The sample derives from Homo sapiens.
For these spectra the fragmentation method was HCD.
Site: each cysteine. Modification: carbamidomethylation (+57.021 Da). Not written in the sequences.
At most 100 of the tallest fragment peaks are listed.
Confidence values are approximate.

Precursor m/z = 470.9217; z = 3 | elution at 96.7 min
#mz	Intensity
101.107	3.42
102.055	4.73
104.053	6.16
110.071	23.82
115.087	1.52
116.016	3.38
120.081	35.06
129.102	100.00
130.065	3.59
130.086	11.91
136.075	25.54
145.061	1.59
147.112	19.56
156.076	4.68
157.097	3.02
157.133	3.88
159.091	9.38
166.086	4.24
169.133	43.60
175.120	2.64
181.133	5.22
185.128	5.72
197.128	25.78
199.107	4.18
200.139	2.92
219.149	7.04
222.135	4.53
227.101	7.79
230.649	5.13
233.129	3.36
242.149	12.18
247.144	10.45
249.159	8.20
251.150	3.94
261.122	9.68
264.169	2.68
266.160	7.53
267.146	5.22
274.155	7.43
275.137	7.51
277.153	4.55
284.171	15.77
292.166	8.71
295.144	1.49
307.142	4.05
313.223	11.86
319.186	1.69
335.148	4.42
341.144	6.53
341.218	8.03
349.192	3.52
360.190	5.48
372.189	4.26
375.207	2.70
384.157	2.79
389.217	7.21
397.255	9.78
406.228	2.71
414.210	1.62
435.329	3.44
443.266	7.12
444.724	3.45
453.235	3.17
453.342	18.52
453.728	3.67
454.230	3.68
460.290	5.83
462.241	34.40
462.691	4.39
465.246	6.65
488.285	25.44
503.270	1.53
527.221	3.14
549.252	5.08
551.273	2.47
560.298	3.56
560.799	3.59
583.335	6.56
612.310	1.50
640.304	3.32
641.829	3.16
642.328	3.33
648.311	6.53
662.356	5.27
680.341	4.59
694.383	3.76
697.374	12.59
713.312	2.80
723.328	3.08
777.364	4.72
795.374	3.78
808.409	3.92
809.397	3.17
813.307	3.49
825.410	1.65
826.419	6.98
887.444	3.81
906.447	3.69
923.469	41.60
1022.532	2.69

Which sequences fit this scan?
{"KYPVPENWLHK": "very high, 99%"}

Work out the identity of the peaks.
  101.11 a1
  102.06 imm(E)
  110.07 imm(H)
  129.10 y1-H2O
  130.09 y1-NH3
  136.08 imm(Y)
  147.11 y1
  159.09 imm(W)
  264.17 a2
  266.16 y2-H2O
  267.15 y2-NH3
  274.16 b2-H2O
  275.14 b2-NH3
  284.17 y2
  292.17 b2
  341.14 int. PEN
  349.19 y5++
  360.19 int. YPV
  372.19 b3-NH3
  389.22 b3
  397.26 y3
  414.21 int. NWL
  453.24 y7-H2O++
  453.73 y7-NH3++
  454.23 y7-NH3++ M+1
  460.29 a4
  462.24 y7++
  465.25 prec-NH3+++
  488.29 b4
  527.22 int. PENW
  551.27 int. NWLH
  560.30 y9++
  560.80 y9++ M+1
  583.34 y4
  640.30 int. PENWL
  641.83 y10++
  642.33 y10++ M+1
  697.37 y5
  777.36 int. PENWLH
  808.41 y6-H2O
  809.40 y6-NH3
  826.42 y6
  906.45 y7-NH3
  923.47 y7
  1022.53 y8

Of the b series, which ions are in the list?
b2, b3 and b4.

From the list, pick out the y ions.
y1, y2, y3, y4, y5, y6, y7, y8, y9 and y10.